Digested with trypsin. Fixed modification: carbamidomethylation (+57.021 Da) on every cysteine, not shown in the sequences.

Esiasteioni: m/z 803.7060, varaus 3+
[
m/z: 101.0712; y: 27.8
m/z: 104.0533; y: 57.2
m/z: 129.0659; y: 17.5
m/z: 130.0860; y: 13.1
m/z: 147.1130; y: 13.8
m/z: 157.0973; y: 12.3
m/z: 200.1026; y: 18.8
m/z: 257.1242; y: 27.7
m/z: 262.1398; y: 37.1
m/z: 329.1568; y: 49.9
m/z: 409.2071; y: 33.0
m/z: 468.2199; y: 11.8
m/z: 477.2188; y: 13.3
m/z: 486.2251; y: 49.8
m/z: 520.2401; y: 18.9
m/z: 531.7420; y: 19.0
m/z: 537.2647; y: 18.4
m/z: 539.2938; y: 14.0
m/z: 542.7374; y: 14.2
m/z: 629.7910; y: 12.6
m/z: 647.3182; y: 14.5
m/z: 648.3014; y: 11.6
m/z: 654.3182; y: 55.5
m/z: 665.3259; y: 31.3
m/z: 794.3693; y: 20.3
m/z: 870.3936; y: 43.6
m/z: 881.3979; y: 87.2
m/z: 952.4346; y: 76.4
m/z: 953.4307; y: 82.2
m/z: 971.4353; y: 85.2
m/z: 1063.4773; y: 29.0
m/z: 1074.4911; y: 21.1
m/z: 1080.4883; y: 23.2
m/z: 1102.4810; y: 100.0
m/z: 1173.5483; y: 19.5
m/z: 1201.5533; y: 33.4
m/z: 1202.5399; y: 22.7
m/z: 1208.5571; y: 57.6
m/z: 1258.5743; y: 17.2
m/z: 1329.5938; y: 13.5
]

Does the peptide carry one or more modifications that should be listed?
No, none to report.

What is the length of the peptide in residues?
22 residues in total.

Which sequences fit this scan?
RGDPLDTDTMVGAQASEQQFDK
Conf.: 99%

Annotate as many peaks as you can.
147.11: y1
262.14: y2
409.21: y3
537.26: y4
665.33: y5
794.37: y6
881.40: y7
952.43: y8
1080.49: y9
1208.56: y11
329.16: b3
539.29: b5
654.32: b6
870.39: b8
971.44: b9
486.23: b9++
1102.48: b10
1201.55: b11
1258.57: b12
629.79: b12++
1329.59: b13
1074.49: b20++
130.09: y1-NH3
520.24: y4-NH3
647.32: y5-H2O
648.30: y5-NH3
1063.48: y9-NH3
531.74: y9-H2O++
953.43: b9-H2O
477.22: b9-H2O++
542.74: b10-H2O++
129.07: internal GA
157.10: internal VG
200.10: internal AQ
257.12: internal QQ
101.07: imm. Q
104.05: imm. M

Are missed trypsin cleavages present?
The count is 1, after R1.

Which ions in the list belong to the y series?
y1, y2, y3, y4, y5, y6, y7, y8, y9 and y11.